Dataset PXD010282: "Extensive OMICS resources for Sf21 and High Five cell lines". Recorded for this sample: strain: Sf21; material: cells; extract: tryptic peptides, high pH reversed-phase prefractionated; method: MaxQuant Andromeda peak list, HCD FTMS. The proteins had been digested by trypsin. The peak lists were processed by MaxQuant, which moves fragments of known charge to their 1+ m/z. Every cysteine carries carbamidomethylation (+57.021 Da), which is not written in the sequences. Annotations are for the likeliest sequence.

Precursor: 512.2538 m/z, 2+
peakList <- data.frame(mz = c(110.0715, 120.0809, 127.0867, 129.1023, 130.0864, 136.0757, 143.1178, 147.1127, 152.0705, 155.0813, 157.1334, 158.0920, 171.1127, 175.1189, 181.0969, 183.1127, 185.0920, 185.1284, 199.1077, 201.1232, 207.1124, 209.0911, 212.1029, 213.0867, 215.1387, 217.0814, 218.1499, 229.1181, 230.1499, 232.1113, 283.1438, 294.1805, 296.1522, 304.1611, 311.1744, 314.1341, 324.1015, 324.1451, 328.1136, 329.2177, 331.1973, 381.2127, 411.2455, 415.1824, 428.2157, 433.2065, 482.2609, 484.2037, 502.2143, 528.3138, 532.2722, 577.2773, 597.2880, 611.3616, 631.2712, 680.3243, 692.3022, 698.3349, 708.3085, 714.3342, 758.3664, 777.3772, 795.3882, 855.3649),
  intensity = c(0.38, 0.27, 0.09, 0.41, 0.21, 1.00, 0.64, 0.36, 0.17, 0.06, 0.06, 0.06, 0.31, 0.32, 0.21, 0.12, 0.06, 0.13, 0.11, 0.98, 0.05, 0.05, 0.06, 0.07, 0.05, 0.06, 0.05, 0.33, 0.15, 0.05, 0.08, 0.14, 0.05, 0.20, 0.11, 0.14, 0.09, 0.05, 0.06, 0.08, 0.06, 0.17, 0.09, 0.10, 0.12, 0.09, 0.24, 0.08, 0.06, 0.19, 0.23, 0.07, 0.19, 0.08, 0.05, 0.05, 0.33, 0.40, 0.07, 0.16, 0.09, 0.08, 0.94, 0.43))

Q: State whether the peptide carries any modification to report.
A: No.

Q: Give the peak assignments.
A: 147.1127 -> y1 +K, 294.1805 -> y2 +F, 381.2127 -> y3 +S, 482.2609 -> y4 +T, 597.2880 -> y5 +D, 698.3349 -> y6 +T, 795.3882 -> y7 +P, 229.1181 -> b2 +VE, 129.1023 -> y1-H2O, 130.0864 -> y1-NH3, 680.3243 -> y6-H2O, 777.3772 -> y7-H2O, 201.1232 -> a2, 314.1341 -> int. PTD, 415.1824 -> int. PTDT, 502.2143 -> int. PTDTS, 120.0809 -> imm(F)

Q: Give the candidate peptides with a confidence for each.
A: VEPTDTSFK
Probability correct: 99%